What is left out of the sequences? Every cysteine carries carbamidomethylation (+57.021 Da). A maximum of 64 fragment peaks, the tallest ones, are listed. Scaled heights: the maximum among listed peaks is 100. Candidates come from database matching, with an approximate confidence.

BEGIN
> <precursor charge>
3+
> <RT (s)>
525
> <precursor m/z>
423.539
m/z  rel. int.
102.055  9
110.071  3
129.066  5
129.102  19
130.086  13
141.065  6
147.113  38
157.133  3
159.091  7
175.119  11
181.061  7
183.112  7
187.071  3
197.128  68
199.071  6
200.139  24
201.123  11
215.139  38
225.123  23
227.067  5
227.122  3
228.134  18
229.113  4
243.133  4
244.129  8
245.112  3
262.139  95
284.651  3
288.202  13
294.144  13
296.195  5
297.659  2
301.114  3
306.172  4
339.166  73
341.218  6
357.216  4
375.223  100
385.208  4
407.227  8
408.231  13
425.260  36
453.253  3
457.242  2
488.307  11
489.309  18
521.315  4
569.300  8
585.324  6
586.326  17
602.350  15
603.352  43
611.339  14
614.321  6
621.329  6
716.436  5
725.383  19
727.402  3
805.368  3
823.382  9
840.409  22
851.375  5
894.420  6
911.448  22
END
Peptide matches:
1. EDLADNWHIR: 0.99
Elemental formula: C55H81N17O18 | Intensity explained: 21% | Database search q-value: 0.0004 | Neutral mass: 1267.595 Da | Order taken from the database: E1-L3
Peak assignments: {"175.119": "y1", "288.202": "y2", "425.260": "y3", "611.339": "y4", "306.172": "y4++", "725.383": "y5", "840.409": "y6", "911.448": "y7", "408.231": "y3-NH3", "297.659": "y4-NH3++", "823.382": "y6-NH3", "894.420": "y7-NH3", "227.067": "b2-H2O", "102.055": "a1", "301.114": "internal-ADN", "110.071": "imm. H", "159.091": "imm. W"}

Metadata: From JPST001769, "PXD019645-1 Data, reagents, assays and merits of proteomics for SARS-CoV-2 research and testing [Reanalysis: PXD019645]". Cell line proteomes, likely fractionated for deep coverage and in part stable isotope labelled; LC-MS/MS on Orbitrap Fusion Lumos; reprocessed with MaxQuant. Digestion enzyme: trypsin. Source instrument: Orbitrap Fusion Lumos.